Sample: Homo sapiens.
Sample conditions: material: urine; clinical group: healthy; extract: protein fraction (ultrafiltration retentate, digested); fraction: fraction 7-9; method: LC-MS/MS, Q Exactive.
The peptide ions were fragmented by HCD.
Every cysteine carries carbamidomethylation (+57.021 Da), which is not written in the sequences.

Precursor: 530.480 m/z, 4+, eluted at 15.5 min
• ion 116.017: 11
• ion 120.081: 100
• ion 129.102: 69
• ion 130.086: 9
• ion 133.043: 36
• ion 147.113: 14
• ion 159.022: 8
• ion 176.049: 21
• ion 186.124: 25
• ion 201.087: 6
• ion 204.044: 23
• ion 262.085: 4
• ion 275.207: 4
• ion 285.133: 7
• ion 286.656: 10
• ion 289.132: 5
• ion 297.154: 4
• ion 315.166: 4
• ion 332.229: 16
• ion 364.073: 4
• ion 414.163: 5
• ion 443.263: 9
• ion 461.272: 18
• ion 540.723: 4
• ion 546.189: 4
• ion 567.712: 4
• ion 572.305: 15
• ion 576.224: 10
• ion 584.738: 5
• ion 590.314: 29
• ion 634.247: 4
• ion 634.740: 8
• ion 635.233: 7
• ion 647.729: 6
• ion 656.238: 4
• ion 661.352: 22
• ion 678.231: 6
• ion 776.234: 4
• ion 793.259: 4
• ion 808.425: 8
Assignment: (carb)-CCKADDKETCFAEEGKK [high, 99%]
Mods: carbamylation on the N-terminus; Protein: Albumin (ALB, P02768); Taxon: Homo sapiens
Fragment annotation:
* 120.081 = immonium F
* 129.102 = y1-H2O
* 133.043 = immonium C(cam)
* 590.314 = y5
* 186.124 = internal GK
* 204.044 = b1
* 661.352 = y6
* 176.049 = a1
* 461.272 = y4
* 332.229 = y3
* 572.305 = y5-H2O
* 147.113 = y1
* 286.656 = y5-H2O^2
* 576.224 = b9^2
* 130.086 = y1-NH3
* 443.263 = y4-H2O
* 808.425 = y7
* 678.231 = b5
* 201.087 = internal AE
* 647.729 = b10-NH3^2
* 289.132 = internal CK
* 315.166 = internal KAD
* 656.238 = b10^2
* 364.073 = b2
* 275.207 = y2
* 793.259 = b6
* 567.712 = b9-NH3^2
* 262.085 = internal TC
* 776.234 = b6-NH3